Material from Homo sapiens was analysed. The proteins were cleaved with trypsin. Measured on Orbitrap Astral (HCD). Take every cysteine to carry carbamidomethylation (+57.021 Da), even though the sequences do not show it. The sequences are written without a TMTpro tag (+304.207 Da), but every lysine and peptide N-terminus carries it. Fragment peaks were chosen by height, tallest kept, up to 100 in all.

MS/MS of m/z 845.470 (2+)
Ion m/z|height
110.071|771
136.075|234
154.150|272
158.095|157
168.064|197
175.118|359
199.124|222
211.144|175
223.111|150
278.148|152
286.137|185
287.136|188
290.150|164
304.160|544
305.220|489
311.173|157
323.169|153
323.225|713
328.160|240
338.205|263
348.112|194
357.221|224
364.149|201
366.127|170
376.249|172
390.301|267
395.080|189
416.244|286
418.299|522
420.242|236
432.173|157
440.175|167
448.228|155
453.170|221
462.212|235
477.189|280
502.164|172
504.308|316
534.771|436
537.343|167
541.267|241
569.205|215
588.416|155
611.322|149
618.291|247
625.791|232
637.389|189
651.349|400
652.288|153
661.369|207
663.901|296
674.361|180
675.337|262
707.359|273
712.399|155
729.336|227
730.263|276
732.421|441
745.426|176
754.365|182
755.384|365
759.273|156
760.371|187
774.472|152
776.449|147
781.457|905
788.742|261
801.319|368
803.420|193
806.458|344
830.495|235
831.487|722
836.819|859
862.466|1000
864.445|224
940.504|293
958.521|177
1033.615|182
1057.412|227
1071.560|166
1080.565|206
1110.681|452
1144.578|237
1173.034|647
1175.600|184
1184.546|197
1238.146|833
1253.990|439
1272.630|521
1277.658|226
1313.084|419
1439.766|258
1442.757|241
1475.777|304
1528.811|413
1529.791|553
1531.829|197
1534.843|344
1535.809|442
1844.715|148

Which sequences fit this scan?
* LQGEVLALEEER - very strong, 99%

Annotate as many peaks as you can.
| m/z | ion |
|---|---|
| 158.10 | y1-NH3 |
| 175.12 | y1 |
| 287.14 | y2-NH3 |
| 304.16 | y2 |
| 390.30 | a1 |
| 418.30 | b1 |
| 675.34 | y5 |
| 729.34 | y6-NH3 |
| 732.42 | b4 |
| 831.49 | b5 |
| 940.50 | y8-H2O |
| 958.52 | y8 |
| 1110.68 | b8-H2O |
| 1144.58 | y10 |
| 1272.63 | y11 |

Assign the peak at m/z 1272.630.
m/z 1272.630 represents y11, namely the last 11 residues (QGEVLALEEER), charge 1+.

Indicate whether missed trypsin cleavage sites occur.
None were missed.